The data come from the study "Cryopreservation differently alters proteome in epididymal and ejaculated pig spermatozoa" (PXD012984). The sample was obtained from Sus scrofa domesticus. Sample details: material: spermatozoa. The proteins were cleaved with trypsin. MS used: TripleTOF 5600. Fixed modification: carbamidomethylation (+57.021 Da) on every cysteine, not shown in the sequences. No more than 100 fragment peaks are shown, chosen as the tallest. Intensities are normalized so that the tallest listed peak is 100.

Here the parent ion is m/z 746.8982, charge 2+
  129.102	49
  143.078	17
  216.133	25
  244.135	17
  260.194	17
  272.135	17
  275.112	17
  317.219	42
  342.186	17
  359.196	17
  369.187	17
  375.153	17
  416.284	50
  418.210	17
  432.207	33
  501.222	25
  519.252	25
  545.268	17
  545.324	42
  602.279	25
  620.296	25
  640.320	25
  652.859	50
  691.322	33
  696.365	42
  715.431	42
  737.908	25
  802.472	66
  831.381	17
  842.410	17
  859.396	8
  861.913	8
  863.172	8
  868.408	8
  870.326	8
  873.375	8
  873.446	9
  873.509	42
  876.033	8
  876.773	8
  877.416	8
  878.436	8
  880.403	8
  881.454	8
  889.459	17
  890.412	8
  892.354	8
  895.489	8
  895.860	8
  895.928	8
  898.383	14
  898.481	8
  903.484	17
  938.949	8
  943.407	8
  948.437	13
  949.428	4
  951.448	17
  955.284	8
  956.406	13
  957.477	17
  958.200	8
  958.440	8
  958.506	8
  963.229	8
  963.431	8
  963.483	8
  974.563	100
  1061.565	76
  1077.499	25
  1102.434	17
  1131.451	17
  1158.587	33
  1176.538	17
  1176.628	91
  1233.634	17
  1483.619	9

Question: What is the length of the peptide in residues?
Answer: Peptide length = 15 residues.

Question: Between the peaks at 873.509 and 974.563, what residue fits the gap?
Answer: The spacing of 101.054 matches threonine (T), whose residue mass is 101.048.

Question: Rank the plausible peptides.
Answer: TSKDSTASAVEVGLK (0.99)

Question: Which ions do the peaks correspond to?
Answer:
974.563 y10
1176.628 y12
1061.565 y11
802.472 y8
416.284 y4
652.859 y13^2
129.102 y1-18
317.219 y3
873.509 y9
545.324 y5
696.365 y14^2
715.431 y7
432.207 b4
691.322 b7
1158.587 y12-18
216.133 internal SK
501.222 b5-18
602.279 b6-18
620.296 b6
1077.499 b11
260.194 y2
831.381 b9-18

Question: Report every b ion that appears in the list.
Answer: b4, b6, b7 and b11.